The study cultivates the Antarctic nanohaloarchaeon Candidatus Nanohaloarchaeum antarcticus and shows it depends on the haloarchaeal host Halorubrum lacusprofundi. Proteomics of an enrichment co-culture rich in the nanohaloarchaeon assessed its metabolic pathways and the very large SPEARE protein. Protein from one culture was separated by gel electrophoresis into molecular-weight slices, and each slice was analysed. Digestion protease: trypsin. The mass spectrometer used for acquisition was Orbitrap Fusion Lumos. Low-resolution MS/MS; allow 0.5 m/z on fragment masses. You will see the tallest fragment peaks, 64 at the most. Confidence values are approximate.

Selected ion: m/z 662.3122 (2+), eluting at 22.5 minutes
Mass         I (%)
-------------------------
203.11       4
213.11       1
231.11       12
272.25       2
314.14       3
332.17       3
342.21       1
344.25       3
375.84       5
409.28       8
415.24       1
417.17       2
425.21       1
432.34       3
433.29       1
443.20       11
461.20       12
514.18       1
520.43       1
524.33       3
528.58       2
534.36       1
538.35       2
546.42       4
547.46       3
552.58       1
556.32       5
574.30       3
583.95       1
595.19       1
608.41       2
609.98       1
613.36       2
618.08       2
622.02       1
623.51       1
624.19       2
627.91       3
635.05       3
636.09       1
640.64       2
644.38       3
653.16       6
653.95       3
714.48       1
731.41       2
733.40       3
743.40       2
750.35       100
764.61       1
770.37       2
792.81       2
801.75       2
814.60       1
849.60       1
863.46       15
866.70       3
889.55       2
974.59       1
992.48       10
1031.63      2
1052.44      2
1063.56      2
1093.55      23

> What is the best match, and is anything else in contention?
TETEIPEDHPR 99%

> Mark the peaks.
- y6, 750.35
- y9, 1093.55
- y7, 863.46
- b4, 461.20
- b2, 231.11
- b4-H2O, 443.20
- y8, 992.48
- y3, 409.28
- y6²⁺, 375.84
- b5-H2O, 556.32
- a2, 203.11
- b3, 332.17
- b5, 574.30
- b3-H2O, 314.14
- y6-NH3, 733.40
- y4, 524.33
- y7²⁺, 432.34
- y2, 272.25

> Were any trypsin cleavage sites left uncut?
Zero missed sites.

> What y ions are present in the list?
y2, y3, y4, y6, y7, y8 and y9.

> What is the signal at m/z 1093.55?
mz=1093.55; ion=y9; description=the last 9 residues (TEIPEDHPR), charge 1+